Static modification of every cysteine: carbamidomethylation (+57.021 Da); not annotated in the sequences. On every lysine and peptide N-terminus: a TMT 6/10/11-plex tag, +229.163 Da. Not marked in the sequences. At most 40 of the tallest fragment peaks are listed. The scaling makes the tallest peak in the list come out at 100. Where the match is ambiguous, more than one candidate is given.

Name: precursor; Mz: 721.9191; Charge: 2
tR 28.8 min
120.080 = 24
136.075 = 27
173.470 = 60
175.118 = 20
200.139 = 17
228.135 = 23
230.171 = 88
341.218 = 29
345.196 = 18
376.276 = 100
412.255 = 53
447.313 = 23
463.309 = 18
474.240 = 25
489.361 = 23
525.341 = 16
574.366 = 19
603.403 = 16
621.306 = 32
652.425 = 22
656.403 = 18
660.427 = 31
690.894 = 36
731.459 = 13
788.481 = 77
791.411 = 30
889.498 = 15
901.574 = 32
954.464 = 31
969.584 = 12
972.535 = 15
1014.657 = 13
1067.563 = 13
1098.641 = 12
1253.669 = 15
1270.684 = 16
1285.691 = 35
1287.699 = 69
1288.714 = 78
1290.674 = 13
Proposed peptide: DEFVAYLK
Confidence: 99%
Close rivals: n/a
Explained intensity: 37% | Bonds covered: 6 of 7 | Residues whose order the peaks leave open: V4-A5
Fragment ions: {"y1": 376.28, "intact tag": 230.17, "b3": 621.31, "b6": 954.46, "b5": 791.41, "imm(Y)": 136.08, "b2": 474.24, "imm(F)": 120.08, "y2": 489.36, "y3": 652.43, "b1": 345.20, "b7": 1067.56, "y7": 1098.64, "y6": 969.58}

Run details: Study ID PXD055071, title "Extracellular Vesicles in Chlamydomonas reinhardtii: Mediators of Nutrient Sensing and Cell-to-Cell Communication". The sample was taken from Chlamydomonas reinhardtii. Sample conditions: material: extracellular vesicles from culture medium. Proteins were digested with trypsin. The instrument in this experiment was Orbitrap Fusion; ions were fragmented by HCD.